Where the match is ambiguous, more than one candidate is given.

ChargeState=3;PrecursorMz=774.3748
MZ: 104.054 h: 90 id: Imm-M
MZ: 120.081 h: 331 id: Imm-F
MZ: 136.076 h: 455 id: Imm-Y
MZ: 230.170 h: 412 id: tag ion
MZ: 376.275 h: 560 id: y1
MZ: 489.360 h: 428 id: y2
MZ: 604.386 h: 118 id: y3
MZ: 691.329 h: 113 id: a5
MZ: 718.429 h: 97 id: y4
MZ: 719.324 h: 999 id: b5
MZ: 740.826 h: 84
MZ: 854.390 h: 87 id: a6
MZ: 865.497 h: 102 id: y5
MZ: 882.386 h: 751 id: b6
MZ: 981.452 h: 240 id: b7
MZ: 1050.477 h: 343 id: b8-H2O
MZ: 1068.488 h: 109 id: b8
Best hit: [TMT6plex]-MDGGEYVSMAGEFNDLK[TMT6plex]
How sure: very high, 99%
Could also be: none
Elemental formula: C95[13C]8H159N21[15N]2O33S2; Share of listed intensity explained: 98%; Bond coverage: 9 of 16; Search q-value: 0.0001; From protein: 2,4-dienoyl-CoA reductase [(3E)-enoyl-CoA-producing], mitochondrial (decr1, A0A8M1N0E2); Location: 297-313; Taxon: Danio rerio; Observed mass: 2320.103 Da

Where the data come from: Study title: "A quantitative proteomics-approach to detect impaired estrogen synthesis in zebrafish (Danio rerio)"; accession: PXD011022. Species sampled: Danio rerio. Recorded for this sample: material: liver; time: 21 days exposure. Proteins were subjected to digestion with trypsin. The instrument used was Q Exactive.